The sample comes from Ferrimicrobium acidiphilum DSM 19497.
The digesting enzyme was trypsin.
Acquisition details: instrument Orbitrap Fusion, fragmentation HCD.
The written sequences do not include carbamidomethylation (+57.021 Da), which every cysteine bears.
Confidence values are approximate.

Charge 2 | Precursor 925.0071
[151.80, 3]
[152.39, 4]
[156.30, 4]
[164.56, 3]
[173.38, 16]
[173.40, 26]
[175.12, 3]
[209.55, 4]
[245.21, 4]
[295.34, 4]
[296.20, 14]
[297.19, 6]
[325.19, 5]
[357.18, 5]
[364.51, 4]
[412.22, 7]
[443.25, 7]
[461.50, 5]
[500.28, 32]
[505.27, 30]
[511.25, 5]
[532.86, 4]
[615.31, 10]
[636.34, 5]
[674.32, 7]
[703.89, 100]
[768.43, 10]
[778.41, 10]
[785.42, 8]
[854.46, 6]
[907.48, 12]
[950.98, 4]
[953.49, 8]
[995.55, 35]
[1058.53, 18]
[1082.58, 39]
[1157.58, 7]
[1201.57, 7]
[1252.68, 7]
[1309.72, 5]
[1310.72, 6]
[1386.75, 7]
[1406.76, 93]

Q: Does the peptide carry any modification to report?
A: The answer is no.

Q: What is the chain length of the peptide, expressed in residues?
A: The peptide is 18 residues long.

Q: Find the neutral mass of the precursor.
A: 1848.000 Da, i.e. (m/z − 1.00728) × 2.

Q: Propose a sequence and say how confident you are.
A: LSLEPGGISPLAVDPEVR
How sure: very high

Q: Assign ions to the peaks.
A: y1 at 175.12; b3-H2O at 296.20; int PGGI at 325.19; int PGGIS at 412.22; b4 at 443.25; y4 at 500.28; y5 at 615.31; b7-H2O at 636.34; y14^2+ at 703.89; y7 at 785.42; b9 at 854.46; y9 at 995.55; y10 at 1082.58; y12 at 1252.68; y13 at 1309.72; y13 13C at 1310.72; y14 at 1406.76

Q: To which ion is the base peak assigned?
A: The peak at m/z 703.89 comes from y14^2+, that is, the last 14 residues (PGGISPLAVDPEVR), charge 2+.

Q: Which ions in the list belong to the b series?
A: b4 and b9.

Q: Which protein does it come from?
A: YbaK / prolyl-tRNA synthetases associated domain protein (FEAC_05350, A0A0D8FXB9), residues 96 to 113.

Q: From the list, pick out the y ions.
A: y1, y4, y5, y7, y9, y10, y12, y13 and y14.